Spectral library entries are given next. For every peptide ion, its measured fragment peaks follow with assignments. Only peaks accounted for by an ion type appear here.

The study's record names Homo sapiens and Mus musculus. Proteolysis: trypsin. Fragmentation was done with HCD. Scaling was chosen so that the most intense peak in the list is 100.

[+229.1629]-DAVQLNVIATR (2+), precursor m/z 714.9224
112.087|4 "immonium R-17"
157.109|4 "y1-18"
158.091|9 "y1-17"
173.091|4 "internal AT"
175.118|59 "y1"
214.118|5 "internal NV"
228.133|14 "internal VQ"
230.169|100 "tag ion"
259.139|13 "y2-17"
276.165|10 "y2"
299.169|4 "internal AVQ"
327.203|7 "internal LNV"
330.177|16 "y3-17"
345.197|66 "b1"
347.204|14 "y3"
356.193|3 "internal QLN"
388.240|21 "a2"
416.234|56 "b2"
443.260|5 "y4-17"
455.261|5 "internal VQLN"
460.290|10 "y4"
487.308|21 "a3"
515.302|47 "b3"
559.358|4 "y5"
643.362|69 "b4"
673.398|11 "y6"
705.915|23 "precursor-18^2"
706.409|27 "precursor-17^2"
756.443|29 "b5"
786.479|19 "y7"
870.487|72 "b6"
914.536|28 "y8"
941.562|7 "a7"
969.556|41 "b7"
1013.609|26 "y9"
1082.636|16 "b8"
1084.645|58 "y10"
1153.674|8 "b9"
1254.711|7 "b10"
Certainty: very strong, 99%

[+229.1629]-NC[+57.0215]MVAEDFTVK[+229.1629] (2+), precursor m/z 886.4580
230.170|100 "tag ion"
316.219|5 "a1"
344.213|16 "b1"
376.276|58 "y1"
475.344|15 "y2"
476.248|15 "a2"
504.245|22 "b2"
576.392|11 "y3"
607.290|14 "a3"
635.285|29 "b3"
706.356|11 "a4"
723.462|27 "y4"
734.352|29 "b4"
805.389|14 "b5"
838.482|9 "y5"
877.460|7 "precursor-18^2"
877.951|13 "precursor-17^2"
934.432|12 "b6"
967.529|11 "y6"
1038.566|18 "y7"
1049.464|33 "b7"
1137.626|7 "y8"
1196.531|9 "b8"
1279.571|6 "b9-18"
Certainty: very strong, 99%